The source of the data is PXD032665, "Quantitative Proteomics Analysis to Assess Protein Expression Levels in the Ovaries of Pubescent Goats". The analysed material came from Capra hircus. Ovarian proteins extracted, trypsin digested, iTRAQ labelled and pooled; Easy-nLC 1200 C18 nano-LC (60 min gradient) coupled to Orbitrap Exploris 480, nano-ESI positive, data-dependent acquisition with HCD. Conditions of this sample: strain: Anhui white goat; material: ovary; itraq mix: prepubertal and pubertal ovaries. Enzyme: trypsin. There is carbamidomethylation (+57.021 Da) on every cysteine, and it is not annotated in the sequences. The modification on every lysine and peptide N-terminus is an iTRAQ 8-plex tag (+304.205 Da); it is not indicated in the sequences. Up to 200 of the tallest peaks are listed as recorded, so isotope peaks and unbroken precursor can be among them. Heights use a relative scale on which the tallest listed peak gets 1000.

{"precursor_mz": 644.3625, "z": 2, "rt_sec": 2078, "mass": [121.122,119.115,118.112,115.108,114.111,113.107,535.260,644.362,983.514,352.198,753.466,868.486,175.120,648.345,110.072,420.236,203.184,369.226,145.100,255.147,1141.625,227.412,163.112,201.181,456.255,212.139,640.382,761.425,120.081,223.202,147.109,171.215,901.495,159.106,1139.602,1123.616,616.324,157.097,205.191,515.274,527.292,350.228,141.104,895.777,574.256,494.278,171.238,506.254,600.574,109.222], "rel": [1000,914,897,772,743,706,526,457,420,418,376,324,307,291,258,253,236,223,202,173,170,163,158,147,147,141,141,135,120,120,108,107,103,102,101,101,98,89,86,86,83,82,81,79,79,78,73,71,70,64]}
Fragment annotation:
- y1, 175.12
- y3, 369.23
- y4, 456.26
- y5, 527.29
- y6, 640.38
- y7, 753.47
- y8, 868.49
- b1, 420.24
- b2, 535.26
- b3, 648.35
- b4, 761.43
- y2-NH3, 255.15
- y3-NH3, 352.20
- b6-H2O, 901.50
- precursor++, 644.36
- reporter, 113.11
- reporter, 114.11
- reporter, 115.11
- reporter, 118.11
- reporter, 119.12
- reporter, 121.12
Candidate peptides:
  DDILASPPR: 99%
Molecular formula: C49[13C]7H94N15[15N]O18; Matched intensity: 71%; Cleavages seen: 7 of 8; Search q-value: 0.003; Termini: one end was not made by the enzyme; Order not fixed by the main ion series: none